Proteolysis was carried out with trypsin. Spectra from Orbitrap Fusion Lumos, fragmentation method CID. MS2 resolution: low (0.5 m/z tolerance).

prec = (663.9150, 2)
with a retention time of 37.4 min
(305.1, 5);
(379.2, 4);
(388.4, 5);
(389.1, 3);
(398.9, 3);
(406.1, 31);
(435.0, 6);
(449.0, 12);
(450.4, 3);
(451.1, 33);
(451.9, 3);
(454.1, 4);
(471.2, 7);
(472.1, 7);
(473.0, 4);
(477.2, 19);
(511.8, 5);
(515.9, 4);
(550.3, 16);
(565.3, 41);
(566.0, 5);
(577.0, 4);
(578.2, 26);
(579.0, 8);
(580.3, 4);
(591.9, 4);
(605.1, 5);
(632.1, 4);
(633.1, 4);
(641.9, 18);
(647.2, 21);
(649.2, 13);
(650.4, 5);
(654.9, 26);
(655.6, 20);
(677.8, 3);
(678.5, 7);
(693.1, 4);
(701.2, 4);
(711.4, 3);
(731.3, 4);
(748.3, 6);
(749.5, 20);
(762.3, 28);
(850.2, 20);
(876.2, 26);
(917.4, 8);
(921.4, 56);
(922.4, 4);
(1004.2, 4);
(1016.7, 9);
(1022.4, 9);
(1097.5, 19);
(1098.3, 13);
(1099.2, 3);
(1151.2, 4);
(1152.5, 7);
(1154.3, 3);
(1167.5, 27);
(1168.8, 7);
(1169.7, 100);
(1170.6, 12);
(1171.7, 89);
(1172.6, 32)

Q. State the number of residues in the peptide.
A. Number of residues: 7.

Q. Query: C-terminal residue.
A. Lysine [K].

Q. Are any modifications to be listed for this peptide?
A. Yes, the peptide is modified: a TMTpro tag on the N-terminus and a TMTpro tag on K7.

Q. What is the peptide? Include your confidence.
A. [TMTpro]-TATAINK[TMTpro]
Assignment confidence: 99%

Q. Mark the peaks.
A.
406.1: b1
449.0: a2
451.1: y1
451.9: y1 iso1
477.2: b2
550.3: a3
565.3: y2
578.2: b3
579.0: b3 iso1
649.2: b4
650.4: b4 iso1
654.9: p-H2O²⁺
731.3: y4-H2O
749.5: y4
762.3: b5
850.2: y5
876.2: b6
921.4: y6
922.4: y6 iso1

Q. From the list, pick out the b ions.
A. b1, b2, b3, b4, b5 and b6.

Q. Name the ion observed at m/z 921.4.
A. The ion observed at m/z 921.4 is y6. It represents the last 6 residues (ATAINK), charge 1+.

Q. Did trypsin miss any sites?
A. None.